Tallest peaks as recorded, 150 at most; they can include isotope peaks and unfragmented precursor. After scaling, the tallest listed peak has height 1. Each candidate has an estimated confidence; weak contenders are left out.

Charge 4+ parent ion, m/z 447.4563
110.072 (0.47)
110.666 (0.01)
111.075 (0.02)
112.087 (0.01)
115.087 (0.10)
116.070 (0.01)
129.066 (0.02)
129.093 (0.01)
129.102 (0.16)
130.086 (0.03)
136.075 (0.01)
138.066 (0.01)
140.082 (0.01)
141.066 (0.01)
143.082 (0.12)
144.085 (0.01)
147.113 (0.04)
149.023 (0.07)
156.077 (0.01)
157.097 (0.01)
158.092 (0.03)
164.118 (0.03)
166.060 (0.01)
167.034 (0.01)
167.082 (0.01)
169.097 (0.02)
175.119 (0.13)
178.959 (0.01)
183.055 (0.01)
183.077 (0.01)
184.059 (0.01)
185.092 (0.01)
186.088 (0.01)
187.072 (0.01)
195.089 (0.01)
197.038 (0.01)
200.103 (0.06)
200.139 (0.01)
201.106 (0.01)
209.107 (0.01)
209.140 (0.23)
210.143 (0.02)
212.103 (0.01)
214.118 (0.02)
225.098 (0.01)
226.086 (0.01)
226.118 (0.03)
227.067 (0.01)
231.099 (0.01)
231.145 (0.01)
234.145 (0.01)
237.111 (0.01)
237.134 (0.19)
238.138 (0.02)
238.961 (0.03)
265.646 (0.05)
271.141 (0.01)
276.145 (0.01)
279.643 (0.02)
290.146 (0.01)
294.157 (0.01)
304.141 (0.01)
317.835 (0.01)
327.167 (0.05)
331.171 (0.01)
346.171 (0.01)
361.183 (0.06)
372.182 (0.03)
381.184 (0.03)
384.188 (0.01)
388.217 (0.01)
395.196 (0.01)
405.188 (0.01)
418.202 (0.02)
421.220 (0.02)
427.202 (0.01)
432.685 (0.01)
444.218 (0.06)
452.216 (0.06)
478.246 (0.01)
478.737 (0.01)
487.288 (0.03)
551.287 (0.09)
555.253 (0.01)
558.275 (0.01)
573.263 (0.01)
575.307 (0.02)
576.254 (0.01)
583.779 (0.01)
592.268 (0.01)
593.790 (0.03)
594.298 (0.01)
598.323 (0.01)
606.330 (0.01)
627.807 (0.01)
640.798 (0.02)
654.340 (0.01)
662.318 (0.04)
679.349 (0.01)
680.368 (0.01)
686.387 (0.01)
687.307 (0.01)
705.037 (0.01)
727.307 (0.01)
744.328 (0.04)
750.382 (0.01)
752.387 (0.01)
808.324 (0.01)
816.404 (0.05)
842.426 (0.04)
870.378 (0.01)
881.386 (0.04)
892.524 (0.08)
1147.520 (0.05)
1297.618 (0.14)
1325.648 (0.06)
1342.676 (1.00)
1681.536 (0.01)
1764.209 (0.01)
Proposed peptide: HVPSHQGVHGNEM(ox)ADR
Match confidence: 99%
Modified residues: oxidation on M13; Matched intensity: 34%; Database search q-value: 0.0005
Annotation:
175.119: y1
290.146: y2
361.183: y3
808.324: y7
237.134: b2
421.220: b4
558.275: b5
279.643: b5++
372.182: b7++
842.426: b8
327.167: b9+++
346.171: b10+++
384.188: b11+++
427.202: b12+++
158.092: y1-NH3
444.218: y4-CH4SO
573.263: y5-CH4SO
687.307: y6-CH4SO
744.328: y7-CH4SO
881.386: y8-CH4SO
209.140: a2
294.157: internal GVH
110.072: imm(H)
112.087: imm(R-NH3)
111.075: imm(H) M+1
210.143: a2 M+1
238.138: b2 M+1

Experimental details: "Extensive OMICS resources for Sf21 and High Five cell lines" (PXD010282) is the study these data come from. Organisms in this study: Spodoptera frugiperda and Trichoplusia ni. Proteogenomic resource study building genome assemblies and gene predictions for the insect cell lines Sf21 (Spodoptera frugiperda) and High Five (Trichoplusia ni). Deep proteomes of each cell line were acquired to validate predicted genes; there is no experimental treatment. Experimental condition: strain: Sf21; material: cells; extract: tryptic peptides, high pH reversed-phase prefractionated; method: MaxQuant Andromeda peak list, HCD FTMS. The digestion used trypsin. Peaks come from MaxQuant's processed lists, in which most multiply charged fragments are given as 1+.